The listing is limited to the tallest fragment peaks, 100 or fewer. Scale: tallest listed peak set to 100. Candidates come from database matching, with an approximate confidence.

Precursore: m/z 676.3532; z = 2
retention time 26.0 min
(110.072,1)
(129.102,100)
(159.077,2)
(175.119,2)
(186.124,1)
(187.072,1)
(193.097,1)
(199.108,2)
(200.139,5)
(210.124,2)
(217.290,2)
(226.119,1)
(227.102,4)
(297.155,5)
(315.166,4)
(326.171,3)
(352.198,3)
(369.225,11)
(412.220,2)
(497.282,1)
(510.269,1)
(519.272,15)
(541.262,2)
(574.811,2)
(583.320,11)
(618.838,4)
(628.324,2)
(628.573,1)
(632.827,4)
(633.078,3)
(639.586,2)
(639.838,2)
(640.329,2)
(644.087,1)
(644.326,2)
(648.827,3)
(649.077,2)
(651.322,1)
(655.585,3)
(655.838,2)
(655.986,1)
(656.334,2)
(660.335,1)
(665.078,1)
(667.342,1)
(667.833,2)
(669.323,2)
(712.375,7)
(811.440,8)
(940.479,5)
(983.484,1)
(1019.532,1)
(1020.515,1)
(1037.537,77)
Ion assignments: 159.077: a2, 175.119: y1, 187.072: b2, 199.108: int(PE-CO), 200.139: int(AK), 226.119: int(QP), 227.102: int(PE), 297.155: b3-H2O, 315.166: b3, 326.171: int(PEV), 352.198: y3-NH3, 369.225: y3, 412.220: b4, 497.282: y4, 510.269: y9-H2O^2+, 519.272: y9^2+, 541.262: b5, 574.811: y10-NH3^2+, 583.320: y10^2+, 618.838: y11^2+, 640.329: b6, 667.342: p-H2O^2+, 667.833: p-NH3^2+, 669.323: int(PEVQSQ), 712.375: y6, 811.440: y7, 940.479: y8, 983.484: b9, 1019.532: y9-H2O, 1020.515: y9-NH3, 1037.537: y9
Matches:
#1 DAKPEVQSQPPR (99%)
Modifications: none
Chemical formula: C57H94N18O20
Monoisotopic mass: 1350.6892 Da
Precursor error: +2.0 ppm
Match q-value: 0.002
Protein match: Ras GTPase-activating protein-binding protein 2 (G3bp2, P97379)
Protein positions: 279-290
Precursor neutral mass: 1350.692 Da
Residues whose order the peaks leave open: Q7-S8

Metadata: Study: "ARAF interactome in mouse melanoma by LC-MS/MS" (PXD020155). Species sampled: Mus musculus. Proteins were proteolysed with trypsin. Spectra were recorded on Q Exactive HF-X using HCD fragmentation.